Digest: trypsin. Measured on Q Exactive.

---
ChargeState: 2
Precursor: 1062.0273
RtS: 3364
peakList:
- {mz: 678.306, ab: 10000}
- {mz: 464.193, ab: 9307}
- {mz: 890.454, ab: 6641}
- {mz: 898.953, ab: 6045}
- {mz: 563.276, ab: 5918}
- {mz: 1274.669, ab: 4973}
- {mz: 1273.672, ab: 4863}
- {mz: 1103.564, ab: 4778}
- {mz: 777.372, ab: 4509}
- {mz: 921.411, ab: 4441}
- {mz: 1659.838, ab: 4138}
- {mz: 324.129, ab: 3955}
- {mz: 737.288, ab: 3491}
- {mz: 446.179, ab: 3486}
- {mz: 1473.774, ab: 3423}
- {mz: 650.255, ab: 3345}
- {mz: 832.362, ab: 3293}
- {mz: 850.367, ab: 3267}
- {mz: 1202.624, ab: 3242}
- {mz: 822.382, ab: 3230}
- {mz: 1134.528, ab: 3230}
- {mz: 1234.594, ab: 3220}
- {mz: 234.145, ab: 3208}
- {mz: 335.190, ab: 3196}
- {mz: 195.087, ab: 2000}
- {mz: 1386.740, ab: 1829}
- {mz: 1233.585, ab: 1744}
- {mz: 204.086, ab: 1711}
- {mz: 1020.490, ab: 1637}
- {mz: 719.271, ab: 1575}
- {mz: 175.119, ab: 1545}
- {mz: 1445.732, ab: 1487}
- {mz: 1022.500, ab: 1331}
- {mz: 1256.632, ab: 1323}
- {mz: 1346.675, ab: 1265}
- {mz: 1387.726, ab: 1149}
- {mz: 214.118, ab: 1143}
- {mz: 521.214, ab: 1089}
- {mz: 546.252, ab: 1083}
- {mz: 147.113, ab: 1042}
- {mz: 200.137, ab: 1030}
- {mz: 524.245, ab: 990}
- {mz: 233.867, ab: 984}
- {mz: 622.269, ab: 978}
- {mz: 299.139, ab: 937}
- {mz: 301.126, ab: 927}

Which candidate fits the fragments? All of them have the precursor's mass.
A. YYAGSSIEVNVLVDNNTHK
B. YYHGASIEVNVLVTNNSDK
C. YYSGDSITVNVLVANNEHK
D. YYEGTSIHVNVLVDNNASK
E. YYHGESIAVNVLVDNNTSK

The answer is E, YYHGESIAVNVLVDNNTSK.

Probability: 99%
Annotation: 147.113 y1; 234.145 y2; 335.190 y3; 563.276 y5; 678.306 y6; 777.372 y7; 890.454 y8; 1103.564 y10; 1202.624 y11; 1273.672 y12; 1386.740 y13; 1473.774 y14; 1659.838 y16; 898.953 y17 2+; 464.193 b3; 521.214 b4; 650.255 b5; 737.288 b6; 850.367 b7; 921.411 b8; 1020.490 b9; 1134.528 b10; 1233.585 b11; 1346.675 b12; 1445.732 b13; 546.252 y5-NH3; 1256.632 y12-NH3; 446.179 b3-H2O; 719.271 b6-H2O; 832.362 b7-H2O; 299.139 a2; 195.087 int. HG; 214.118 int. VN; 301.126 int. YH; 324.129 int. HGE; 1274.669 y12 iso1